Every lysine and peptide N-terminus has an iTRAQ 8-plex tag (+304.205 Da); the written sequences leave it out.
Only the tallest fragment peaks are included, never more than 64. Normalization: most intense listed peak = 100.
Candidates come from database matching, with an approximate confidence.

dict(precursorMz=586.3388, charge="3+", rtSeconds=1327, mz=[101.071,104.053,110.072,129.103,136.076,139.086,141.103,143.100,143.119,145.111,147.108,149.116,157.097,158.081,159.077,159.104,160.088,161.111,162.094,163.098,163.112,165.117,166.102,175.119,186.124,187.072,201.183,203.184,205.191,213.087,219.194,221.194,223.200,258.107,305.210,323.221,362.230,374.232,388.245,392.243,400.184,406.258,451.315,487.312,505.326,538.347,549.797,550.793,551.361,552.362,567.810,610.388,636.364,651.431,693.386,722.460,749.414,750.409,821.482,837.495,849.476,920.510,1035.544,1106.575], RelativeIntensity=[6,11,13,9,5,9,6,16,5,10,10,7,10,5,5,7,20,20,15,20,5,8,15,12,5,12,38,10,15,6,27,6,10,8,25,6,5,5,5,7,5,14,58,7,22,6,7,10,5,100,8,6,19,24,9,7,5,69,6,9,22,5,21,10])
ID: TVMGGVADAVTK (prob. 99%)
PTMs: only the fixed ones | Chemical formula: C62[13C]14H133N19[15N]2O23S | Calculated mass: 1756.0014 Da | Measured neutral mass: 1755.995 Da | Residues the ladder does not order: none
Interpreted peaks: 451.315 y1 | 552.362 y2 | 651.431 y3 | 722.460 y4 | 837.495 y5 | 406.258 b1 | 505.326 b2 | 636.364 b3 | 693.386 b4 | 750.409 b5 | 849.476 b6 | 920.510 b7 | 1035.544 b8 | 1106.575 b9 | 487.312 b2-H2O | 821.482 a6 | 129.103 int(GV-CO) | 157.097 int(GV) | 159.077 int(AD-CO) | 187.072 int(AD) | 258.107 int(ADA) | 104.053 immonium M | 305.210 whole tag

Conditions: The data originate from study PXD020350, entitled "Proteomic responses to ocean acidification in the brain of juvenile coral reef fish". Species: Acanthochromis polyacanthus. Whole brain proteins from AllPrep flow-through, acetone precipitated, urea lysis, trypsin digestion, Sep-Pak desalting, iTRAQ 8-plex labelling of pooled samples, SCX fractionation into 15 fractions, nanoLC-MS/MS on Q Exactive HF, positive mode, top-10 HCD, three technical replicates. Recorded for this sample: material: whole brain; time: juvenile, 5 weeks old; extract: protein, tryptic peptides, SCX fractionated; mixed channels: control and elevated CO2 (short-term, long-term, inter-generational) for sensitive and tolerant parental phenotypes. enzyme=trypsin. These spectra were measured on Q Exactive HF.